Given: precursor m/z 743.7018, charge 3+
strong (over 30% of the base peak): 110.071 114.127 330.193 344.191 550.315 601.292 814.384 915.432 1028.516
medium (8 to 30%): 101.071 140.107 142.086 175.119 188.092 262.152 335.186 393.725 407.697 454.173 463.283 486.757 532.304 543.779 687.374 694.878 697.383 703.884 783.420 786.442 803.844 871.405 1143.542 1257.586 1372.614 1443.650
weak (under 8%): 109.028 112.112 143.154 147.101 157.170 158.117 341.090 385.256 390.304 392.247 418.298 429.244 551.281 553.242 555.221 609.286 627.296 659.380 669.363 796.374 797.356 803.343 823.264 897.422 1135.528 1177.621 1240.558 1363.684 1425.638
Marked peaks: 175.119 (y1 +R), 385.256 (y3 +PL), 1135.528 (y9), 392.247 (b1 +(+304.21)-S), 697.383 (b4 +FSA), 101.071 (Q immonium), 110.071 (H immonium)
Candidate sequences:
  (+304.21)-SFSAPATQAY(+79.97)GHEIPLR | 90%
Elemental formula: C91[13C]7H151N24[15N]2O31P
Bond coverage: 5 of 16
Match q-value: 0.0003
Taxon: Homo sapiens

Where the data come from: The sample analysed here came from Homo sapiens. enzyme=trypsin. Spectra were recorded on Orbitrap Exploris 480 using HCD fragmentation.